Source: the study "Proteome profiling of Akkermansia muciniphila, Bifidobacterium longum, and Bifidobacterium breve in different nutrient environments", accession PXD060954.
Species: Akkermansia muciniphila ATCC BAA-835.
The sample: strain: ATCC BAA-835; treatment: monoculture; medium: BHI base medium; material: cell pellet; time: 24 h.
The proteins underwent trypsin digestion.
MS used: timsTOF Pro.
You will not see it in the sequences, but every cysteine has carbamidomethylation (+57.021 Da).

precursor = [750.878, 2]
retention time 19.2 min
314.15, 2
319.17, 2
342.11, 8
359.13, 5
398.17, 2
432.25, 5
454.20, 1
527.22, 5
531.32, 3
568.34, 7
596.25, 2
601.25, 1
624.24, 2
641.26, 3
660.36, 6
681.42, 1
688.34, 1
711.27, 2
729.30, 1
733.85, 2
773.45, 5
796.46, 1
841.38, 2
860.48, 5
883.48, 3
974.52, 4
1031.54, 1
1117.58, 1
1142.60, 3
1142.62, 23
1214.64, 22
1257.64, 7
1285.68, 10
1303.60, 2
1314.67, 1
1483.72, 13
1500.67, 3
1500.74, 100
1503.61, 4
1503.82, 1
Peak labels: 319.17 -> y3, 432.25 -> y4, 531.32 -> y5, 660.36 -> y6, 773.45 -> y7, 860.48 -> y8, 974.52 -> y9, 1142.62 -> y11, 1257.64 -> y12, 1314.67 -> y13, 359.13 -> b3, 527.22 -> b5, 641.26 -> b6, 841.38 -> b8, 624.24 -> b6-NH3, 711.27 -> b7-NH3, 1500.74 -> parent, 398.17 -> int DPAN
Suggested sequence: WGDPANSLEVLGSR
Confidence: 0.99
Theoretical neutral mass: 1499.7369 Da
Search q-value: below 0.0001
Species: Akkermansia muciniphila
Neutral mass: 1499.741 Da